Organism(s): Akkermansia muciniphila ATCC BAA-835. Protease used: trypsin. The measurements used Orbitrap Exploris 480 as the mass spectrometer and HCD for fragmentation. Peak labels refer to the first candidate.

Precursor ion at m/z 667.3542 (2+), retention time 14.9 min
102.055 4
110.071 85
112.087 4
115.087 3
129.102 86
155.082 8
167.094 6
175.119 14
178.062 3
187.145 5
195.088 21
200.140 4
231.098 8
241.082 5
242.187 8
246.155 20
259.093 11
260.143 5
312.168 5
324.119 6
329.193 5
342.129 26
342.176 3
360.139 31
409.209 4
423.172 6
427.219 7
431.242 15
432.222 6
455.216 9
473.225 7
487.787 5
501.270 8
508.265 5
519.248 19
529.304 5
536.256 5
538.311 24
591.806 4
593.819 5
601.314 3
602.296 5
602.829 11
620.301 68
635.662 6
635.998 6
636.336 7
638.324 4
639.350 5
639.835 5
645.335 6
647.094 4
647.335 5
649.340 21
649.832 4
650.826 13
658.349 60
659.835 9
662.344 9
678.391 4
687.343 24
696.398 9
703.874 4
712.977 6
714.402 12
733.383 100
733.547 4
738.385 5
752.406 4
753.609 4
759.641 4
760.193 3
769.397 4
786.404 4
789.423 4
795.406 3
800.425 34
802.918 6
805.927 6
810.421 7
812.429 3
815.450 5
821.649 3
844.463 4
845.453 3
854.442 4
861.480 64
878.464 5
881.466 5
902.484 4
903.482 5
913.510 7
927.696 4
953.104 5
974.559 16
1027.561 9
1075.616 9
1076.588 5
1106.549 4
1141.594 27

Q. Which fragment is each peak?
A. 733.383: y7 | 620.301: y6 | 861.480: y8 | 658.349: precursor-H2O++ | 360.139: b3 | 342.129: b3-H2O | 538.311: y10++ | 246.155: y2 | 519.248: y5 | 974.559: y9 | 431.242: y8++ | 175.119: y1 | 714.402: b6 | 259.093: b2 | 602.829: y11++ | 455.216: b4-H2O | 1075.616: y10 | 696.398: b6-H2O | 231.098: a2 | 242.187: internal LK | 473.225: b4 | 432.222: y4 | 241.082: b2-H2O | 529.304: y10-H2O++ | 593.819: y11-H2O++ | 536.256: b10-NH3++ | 815.450: b7 | 487.787: y9++ | 602.296: y6-H2O | 844.463: y8-NH3 | 902.484: b8 | 102.055: a1 | 112.087: immonium R-NH3 | 601.314: b5

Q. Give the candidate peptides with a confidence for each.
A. EETLKLTSGEAR
P(correct): 99%
Another precursor seems to contribute: GHNNILGETAPGR (2+, m/z 668.34): 195.088: b2 | 329.193: y3 | 423.172: b4 | 649.340: b6 | 687.343: y7 | 800.425: y8 | 913.510: y9 | 1141.594: y11